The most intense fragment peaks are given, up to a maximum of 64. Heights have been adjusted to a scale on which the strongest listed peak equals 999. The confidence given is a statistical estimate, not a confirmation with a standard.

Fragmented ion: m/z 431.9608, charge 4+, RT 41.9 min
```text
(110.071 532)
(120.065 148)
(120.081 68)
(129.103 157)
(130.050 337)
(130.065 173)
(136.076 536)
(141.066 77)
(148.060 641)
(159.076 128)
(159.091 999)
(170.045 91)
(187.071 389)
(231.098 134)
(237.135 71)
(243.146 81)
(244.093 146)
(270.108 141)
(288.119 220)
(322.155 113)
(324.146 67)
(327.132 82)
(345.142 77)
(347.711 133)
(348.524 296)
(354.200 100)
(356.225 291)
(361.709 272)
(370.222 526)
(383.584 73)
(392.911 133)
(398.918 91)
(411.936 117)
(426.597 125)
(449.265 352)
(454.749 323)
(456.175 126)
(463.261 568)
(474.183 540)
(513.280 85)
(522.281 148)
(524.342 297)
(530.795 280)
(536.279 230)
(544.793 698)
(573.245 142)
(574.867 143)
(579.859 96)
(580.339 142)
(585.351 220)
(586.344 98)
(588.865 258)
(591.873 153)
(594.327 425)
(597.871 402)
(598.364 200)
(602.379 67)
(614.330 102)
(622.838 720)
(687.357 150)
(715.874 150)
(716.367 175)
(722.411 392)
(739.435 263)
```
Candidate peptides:
  KRAFVHWYVGEGM[+15.9949]E	secure
Precursor mass error: +0.0 ppm; Matched intensity: 64%; Bond coverage: 9 of 13; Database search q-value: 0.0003; Precursor neutral mass: 1723.814 Da
Fragment assignments:
```text
(110.071 532) "imm(H)"
(120.065 148) "?"
(120.081 68) "imm(F)"
(129.103 157) "?"
(130.050 337) "y1-H2O"
(130.065 173) "?"
(136.076 536) "imm(Y)"
(141.066 77) "?"
(148.060 641) "y1"
(159.076 128) "internal GE-CO"
(159.091 999) "imm(W)"
(170.045 91) "?"
(187.071 389) "internal GE"
(231.098 134) "y2-CH4SO"
(237.135 71) "internal VH"
(243.146 81) "?"
(244.093 146) "internal GEG"
(270.108 141) "?"
(288.119 220) "y3-CH4SO"
(322.155 113) "?"
(324.146 67) "internal HW"
(327.132 82) "?"
(345.142 77) "?"
(347.711 133) "?"
(348.524 296) "?"
(354.200 100) "?"
(356.225 291) "?"
(361.709 272) "b6-NH3^2+"
(370.222 526) "b6^2+"
(383.584 73) "?"
(392.911 133) "?"
(398.918 91) "?"
(411.936 117) "?"
(426.597 125) "?"
(449.265 352) "?"
(454.749 323) "b7-NH3^2+"
(456.175 126) "?"
(463.261 568) "b7^2+"
(474.183 540) "y5-CH4SO"
(513.280 85) "?"
(522.281 148) "?"
(524.342 297) "?"
(530.795 280) "?"
(536.279 230) "b8-NH3^2+"
(544.793 698) "b8^2+"
(573.245 142) "?"
(574.867 143) "?"
(579.859 96) "?"
(580.339 142) "?"
(585.351 220) "b5-NH3"
(586.344 98) "?"
(588.865 258) "?"
(591.873 153) "?"
(594.327 425) "b9^2+"
(597.871 402) "?"
(598.364 200) "?"
(602.379 67) "b5"
(614.330 102) "b10-NH3^2+"
(622.838 720) "b10^2+"
(687.357 150) "b11^2+"
(715.874 150) "b12^2+"
(716.367 175) "?"
(722.411 392) "b6-NH3"
(739.435 263) "b6"
```

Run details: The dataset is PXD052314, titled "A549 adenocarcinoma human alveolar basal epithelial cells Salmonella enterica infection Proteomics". Organisms in this study: Escherichia coli and Homo sapiens. Sample conditions: strain: A549; material: cells. The workflow contained no protease digestion step. Spectra were recorded on Orbitrap Exploris 480 using HCD fragmentation.